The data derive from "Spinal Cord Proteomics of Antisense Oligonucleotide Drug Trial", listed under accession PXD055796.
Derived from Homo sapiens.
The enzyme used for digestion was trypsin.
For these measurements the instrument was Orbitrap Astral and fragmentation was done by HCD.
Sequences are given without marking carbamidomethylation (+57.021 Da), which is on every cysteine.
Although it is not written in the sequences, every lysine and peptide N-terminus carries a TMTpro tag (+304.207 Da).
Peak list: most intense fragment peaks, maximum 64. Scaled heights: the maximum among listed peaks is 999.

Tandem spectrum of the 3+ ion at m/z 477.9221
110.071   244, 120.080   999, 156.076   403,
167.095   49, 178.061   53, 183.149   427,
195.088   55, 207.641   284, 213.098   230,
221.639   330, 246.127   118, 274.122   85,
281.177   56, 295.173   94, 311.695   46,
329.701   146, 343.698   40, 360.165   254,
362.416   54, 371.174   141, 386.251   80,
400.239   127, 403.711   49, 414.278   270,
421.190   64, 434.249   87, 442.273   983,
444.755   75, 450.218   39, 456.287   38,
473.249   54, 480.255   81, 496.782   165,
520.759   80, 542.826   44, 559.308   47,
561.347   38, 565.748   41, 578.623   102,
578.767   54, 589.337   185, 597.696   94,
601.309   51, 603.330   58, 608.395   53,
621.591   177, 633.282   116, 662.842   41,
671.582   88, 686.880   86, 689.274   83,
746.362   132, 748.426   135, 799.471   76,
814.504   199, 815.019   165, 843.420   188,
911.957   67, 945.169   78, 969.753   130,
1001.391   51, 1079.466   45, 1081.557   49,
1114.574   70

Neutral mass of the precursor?
The neutral mass is 1430.744 Da, from (m/z − 1.00728) × 3.

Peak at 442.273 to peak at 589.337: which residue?
It works out to 147.064, which fits phenylalanine (F) (residue mass 147.068).

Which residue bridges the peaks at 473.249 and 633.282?
The spacing of 160.033 matches cysteine (C) with carbamidomethylation, whose residue mass is 160.031.

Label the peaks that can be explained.
y1 +H 156.08; y2 +G 213.10; y3 +F 360.17; y4 +I 473.25; y5 +C 633.28; y6 +I 746.36; y7 +P 843.42; b1 +H 442.27; b1(2+) 221.64; b2 +F 589.34; b2(2+) 295.17; b3(2+) +P 343.70; b4 +I 799.47; b4(2+) 400.24; b5(2+) +C 480.26; y2-18 195.09; a1 414.28; a2 561.35; internal IC-28 246.13; internal IC 274.12; internal PIC 371.17; internal CIF 421.19; immonium H 110.07; immonium F 120.08

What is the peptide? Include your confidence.
HFPICIFGH (prob. 99%)